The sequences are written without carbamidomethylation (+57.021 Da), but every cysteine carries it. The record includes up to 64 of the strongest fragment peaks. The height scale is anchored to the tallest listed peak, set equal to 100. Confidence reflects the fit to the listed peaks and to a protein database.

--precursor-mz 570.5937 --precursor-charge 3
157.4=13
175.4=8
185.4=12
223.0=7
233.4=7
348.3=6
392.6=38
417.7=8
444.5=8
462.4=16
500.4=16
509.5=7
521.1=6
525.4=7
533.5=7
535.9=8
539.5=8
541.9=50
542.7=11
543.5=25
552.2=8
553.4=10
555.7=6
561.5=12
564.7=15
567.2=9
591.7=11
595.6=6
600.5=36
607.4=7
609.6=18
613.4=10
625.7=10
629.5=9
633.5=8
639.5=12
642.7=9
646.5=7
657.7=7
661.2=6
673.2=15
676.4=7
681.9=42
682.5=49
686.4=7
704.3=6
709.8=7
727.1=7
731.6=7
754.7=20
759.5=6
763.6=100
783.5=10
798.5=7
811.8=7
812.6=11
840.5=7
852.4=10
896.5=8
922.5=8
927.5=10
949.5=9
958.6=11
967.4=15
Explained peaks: 157.4 -> a2 or y1-H2O, 175.4 -> y1, 185.4 -> b2, 223.0 -> y3^2, 348.3 -> b3, 392.6 -> y6^2, 444.5 -> y3, 541.9 -> y12^3, 600.5 -> y9^2, 629.5 -> y5-NH3, 646.5 -> y5, 673.2 -> y10-H2O^2, 681.9 -> y10^2, 759.5 -> b12-H2O^2, 763.6 -> y11^2, 783.5 -> y6, 812.6 -> b6, 927.5 -> b7
Putative peptide: SPYYDWDHSDLRR (confidence 99%)
Modifications: none; Monoisotopic mass: 1708.7594 Da; Error: -0.1 ppm; Cleavages seen: 9 of 12; From protein: NADH dehydrogenase [ubiquinone] 1 beta subcomplex subunit 8, mitochondrial (NDUFB8, A0A6J0TEJ4); Stretches of unproven order: D5-W6, S9-D10, L11-R12

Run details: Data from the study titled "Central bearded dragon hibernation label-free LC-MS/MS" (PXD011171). Sample origin: Pogona vitticeps. Proteins were proteolysed with trypsin. Acquisition was done on Orbitrap Fusion Lumos. Fragment masses are of low resolution, good to about 0.5 m/z.